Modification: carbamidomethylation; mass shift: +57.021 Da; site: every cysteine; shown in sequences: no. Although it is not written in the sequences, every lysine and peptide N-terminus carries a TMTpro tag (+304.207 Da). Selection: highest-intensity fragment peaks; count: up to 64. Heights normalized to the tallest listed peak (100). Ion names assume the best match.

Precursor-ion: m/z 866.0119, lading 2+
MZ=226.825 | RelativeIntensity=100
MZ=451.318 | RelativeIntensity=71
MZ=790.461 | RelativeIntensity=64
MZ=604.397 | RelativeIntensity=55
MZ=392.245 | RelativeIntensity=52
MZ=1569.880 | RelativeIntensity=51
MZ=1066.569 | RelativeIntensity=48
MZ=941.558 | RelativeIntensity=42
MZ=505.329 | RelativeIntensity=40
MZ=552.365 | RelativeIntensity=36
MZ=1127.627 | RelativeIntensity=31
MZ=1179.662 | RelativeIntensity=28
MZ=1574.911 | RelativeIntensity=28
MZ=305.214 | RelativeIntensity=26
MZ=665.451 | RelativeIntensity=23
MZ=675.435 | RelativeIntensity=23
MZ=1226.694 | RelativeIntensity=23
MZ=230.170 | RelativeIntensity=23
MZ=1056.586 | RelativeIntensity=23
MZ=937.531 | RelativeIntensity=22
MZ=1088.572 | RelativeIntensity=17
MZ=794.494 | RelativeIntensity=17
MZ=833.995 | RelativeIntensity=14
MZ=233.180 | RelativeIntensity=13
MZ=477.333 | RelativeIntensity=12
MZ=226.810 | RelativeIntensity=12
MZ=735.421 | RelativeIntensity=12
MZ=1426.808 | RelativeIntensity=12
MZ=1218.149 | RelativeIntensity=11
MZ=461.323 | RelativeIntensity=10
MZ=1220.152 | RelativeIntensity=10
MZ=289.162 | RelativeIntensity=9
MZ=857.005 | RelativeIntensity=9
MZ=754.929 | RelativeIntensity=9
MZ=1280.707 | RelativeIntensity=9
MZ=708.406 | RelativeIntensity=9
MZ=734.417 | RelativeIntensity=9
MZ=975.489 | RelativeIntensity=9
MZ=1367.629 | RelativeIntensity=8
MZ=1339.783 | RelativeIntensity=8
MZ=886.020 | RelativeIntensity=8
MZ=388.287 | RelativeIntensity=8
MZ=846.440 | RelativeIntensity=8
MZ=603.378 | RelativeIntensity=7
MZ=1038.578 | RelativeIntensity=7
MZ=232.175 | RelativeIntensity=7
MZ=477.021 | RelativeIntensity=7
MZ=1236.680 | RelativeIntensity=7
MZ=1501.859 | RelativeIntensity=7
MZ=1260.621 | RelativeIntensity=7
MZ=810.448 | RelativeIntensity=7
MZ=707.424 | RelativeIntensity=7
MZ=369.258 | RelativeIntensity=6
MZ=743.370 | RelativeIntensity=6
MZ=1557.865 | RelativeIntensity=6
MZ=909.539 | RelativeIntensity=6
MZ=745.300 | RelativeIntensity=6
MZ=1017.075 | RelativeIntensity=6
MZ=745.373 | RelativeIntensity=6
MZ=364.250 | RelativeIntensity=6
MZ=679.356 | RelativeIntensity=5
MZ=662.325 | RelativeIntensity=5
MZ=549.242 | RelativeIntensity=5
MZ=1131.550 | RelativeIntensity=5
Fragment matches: y1 +K (451.318); y2 +T (552.365); y3 +L (665.451); y4 +E (794.494); y5 +F (941.558); y6 +D (1056.586); y7 +A (1127.627); y8 +V (1226.694); y9 +I (1339.783); b1 +S (392.245); b2 +I (505.329); b3 +V (604.397); b4 +A (675.435); b5 +D (790.461); b6 +F (937.531); b7 +E (1066.569); b8 +L (1179.662); b9 +T (1280.707); y6-H2O (1038.578); a1 (364.250); a2 (477.333); a6 (909.539); p-H2O++ (857.005); cleaved tag (305.214)
Possible identities:
1. SIVADFELTK: firm, 99%
Chemical formula: C67[13C]14H133N13[15N]4O23; Calculated mass: 1730.0111 Da; Explained intensity: 58%; Cleavages seen: 9 of 9; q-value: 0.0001; Protein: HD-GYP domain-containing protein (Bd1822, Q6MM25); Residues whose order the peaks leave open: none

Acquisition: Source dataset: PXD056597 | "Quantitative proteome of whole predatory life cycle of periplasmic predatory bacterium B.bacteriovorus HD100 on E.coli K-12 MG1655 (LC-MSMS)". Sample origin: Bdellovibrio bacteriovorus HD100. The sample: strain: HD100 and K-12 MG1655; material: cell pellet; genotype: wild type; medium: Ca/HEPES buffer. Digestion enzyme: trypsin. Analysis was carried out on Orbitrap Fusion Lumos.